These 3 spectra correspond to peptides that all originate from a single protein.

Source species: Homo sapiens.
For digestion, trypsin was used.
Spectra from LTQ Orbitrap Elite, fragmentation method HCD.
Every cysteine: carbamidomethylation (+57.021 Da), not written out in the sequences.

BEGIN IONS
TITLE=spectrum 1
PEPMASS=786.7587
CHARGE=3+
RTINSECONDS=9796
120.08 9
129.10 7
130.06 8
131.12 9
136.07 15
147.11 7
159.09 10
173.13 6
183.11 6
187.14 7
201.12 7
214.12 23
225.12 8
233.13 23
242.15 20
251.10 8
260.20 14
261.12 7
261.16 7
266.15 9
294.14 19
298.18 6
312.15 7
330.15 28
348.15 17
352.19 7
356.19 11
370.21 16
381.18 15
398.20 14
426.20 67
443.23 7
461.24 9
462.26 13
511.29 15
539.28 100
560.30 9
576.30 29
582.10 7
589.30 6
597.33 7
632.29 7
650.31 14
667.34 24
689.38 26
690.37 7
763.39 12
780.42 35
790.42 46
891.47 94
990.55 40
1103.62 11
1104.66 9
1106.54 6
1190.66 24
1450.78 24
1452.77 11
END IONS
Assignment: [-17.0265]-QTVNLQLQPYSLVTTLNSDLK
Estimated confidence: 99%
Interpreted peaks: 129.10 = y1-H2O | 136.07 = immonium Y | 147.11 = y1 | 173.13 = int. TV-CO | 183.11 = int. TV-H2O | 201.12 = int. TV | 214.12 = int. VN | 233.13 = int. PY-CO | 242.15 = int. LQ | 251.10 = int. YS | 260.20 = y2 | 261.12 = int. PY | 294.14 = b3-H2O | 312.15 = b3 | 330.15 = int. PYS-H2O | 348.15 = int. PYS | 356.19 = int. NLQ | 370.21 = int. QLQ | 398.20 = a4 | 426.20 = b4 | 461.24 = int. PYSL | 462.26 = y4 | 511.29 = a5 | 539.28 = b5 | 560.30 = int. PYSLV | 576.30 = y5 | 650.31 = b6-NH3 | 667.34 = b6 | 689.38 = y6 | 763.39 = b7-NH3 | 780.42 = b7 | 790.42 = y7 | 891.47 = y8 | 990.55 = y9 | 1103.62 = y10 | 1190.66 = y11 | 1450.78 = y13

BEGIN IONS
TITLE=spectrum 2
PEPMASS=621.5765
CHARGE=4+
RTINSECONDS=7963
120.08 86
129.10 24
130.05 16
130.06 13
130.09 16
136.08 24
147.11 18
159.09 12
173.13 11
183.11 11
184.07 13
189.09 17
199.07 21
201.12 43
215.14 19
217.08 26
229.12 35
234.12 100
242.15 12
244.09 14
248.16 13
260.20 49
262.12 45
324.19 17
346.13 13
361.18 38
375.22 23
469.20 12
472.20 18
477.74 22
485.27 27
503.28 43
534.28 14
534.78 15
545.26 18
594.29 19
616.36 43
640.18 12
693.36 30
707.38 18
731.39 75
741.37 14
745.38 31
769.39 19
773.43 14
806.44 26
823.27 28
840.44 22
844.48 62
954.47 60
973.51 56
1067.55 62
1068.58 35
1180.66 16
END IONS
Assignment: NFVASHIANILNSEELDIQDLK
Estimated confidence: 99%
Interpreted peaks: 120.08 = immonium F | 129.10 = y1-H2O | 130.09 = y1-NH3 | 147.11 = y1 | 189.09 = int. SE-CO | 199.07 = int. SE-H2O | 201.12 = int. LD-CO | 217.08 = int. SE | 229.12 = int. LD | 234.12 = a2 | 242.15 = int. IQ | 244.09 = int. QD | 260.20 = y2 | 262.12 = b2 | 361.18 = b3 | 375.22 = y3 | 472.20 = int. DIQD | 477.74 = b9^2 | 485.27 = y4-H2O | 503.28 = y4 | 534.28 = b10^2 | 534.78 = b10^2 M+1 | 616.36 = y5 | 731.39 = y6 | 769.39 = b7 | 840.44 = b8 | 844.48 = y7 | 954.47 = b9 | 973.51 = y8 | 1067.55 = b10 | 1180.66 = b11

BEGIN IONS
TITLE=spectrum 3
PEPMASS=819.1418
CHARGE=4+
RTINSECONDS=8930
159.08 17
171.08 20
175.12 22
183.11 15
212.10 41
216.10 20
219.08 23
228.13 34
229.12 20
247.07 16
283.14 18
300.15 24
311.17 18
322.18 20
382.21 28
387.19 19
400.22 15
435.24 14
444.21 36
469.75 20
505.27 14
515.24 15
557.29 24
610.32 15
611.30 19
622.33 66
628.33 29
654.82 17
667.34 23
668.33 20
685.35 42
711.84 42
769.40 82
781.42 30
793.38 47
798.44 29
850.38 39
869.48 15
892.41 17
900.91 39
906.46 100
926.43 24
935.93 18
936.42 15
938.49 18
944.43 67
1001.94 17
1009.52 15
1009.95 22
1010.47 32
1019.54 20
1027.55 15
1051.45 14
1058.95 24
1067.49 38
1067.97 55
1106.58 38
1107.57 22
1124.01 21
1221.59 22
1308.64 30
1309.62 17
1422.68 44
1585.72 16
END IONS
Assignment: LNTDIAGLASAIDMSTNYNSDSLHFSNVFR
Estimated confidence: 99%
Interpreted peaks: 159.08 = int. AS | 175.12 = y1 | 216.10 = int. NT | 219.08 = int. MS | 228.13 = b2 | 229.12 = int. DI | 247.07 = int. DM | 300.15 = int. DIA | 311.17 = b3-H2O | 322.18 = y2 | 387.19 = int. SAID | 444.21 = b4 | 557.29 = b5 | 610.32 = b6-H2O | 611.30 = y10^2 | 622.33 = y5 | 628.33 = b6 | 654.82 = y11^2 | 667.34 = b7-H2O | 668.33 = b7-NH3 | 685.35 = b7 | 711.84 = y12^2 | 769.40 = y6 | 781.42 = b8-NH3 | 793.38 = y13^2 | 798.44 = b8 | 850.38 = y14^2 | 869.48 = b9 | 892.41 = y15-NH3^2 | 900.91 = y15^2 | 906.46 = y7 | 935.93 = y16-NH3^2 | 938.49 = b10-H2O | 944.43 = y16^2 | 1009.52 = b11-H2O | 1009.95 = y17^2 | 1019.54 = y8 | 1027.55 = b11 | 1058.95 = y18-NH3^2 | 1067.49 = y18^2 | 1106.58 = y9 | 1124.01 = y19^2 | 1221.59 = y10 | 1308.64 = y11 | 1422.68 = y12 | 1585.72 = y13

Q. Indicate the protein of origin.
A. Apolipoprotein B-100 (APOB, P04114).